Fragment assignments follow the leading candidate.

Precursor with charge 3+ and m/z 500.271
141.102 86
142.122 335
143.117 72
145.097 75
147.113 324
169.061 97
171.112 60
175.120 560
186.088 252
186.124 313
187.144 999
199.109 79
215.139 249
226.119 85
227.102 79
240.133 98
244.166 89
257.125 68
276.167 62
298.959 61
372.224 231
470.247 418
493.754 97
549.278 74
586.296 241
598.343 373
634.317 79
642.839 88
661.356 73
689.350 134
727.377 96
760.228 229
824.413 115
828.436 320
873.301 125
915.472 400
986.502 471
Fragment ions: int IG-28 at 143.117 | int IG at 171.112 | y1 at 175.120 | int GQ at 186.088 | int KG at 186.124 | a2 at 187.144 | b2 at 215.139 | int GQA at 257.125 | y2 at 276.167 | y4 at 470.247 | y9(2+) at 493.754 | y10-17(2+) at 549.278 | y11(2+) at 586.296 | y5 at 598.343 | y12-17(2+) at 634.317 | y12(2+) at 642.839 | y6 at 727.377 | y7 at 828.436 | y8 at 915.472 | y9 at 986.502
Best hit: ITIGQASTEKGHTR
Confidence in the match: 99%
Could also be: none
Modifications: none
Calculated mass: 1497.7900 Da
Share of listed intensity explained: 70%
Taxon: Equus caballus
Observed mass: 1497.791 Da
Order not fixed by the main ion series: I1-T2, G4-Q5, G11-H12

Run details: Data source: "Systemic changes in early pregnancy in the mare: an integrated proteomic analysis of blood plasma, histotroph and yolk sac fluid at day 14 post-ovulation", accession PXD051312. Species of origin: Equus caballus. The peptides result from digestion with trypsin. Ions fragmented via HCD.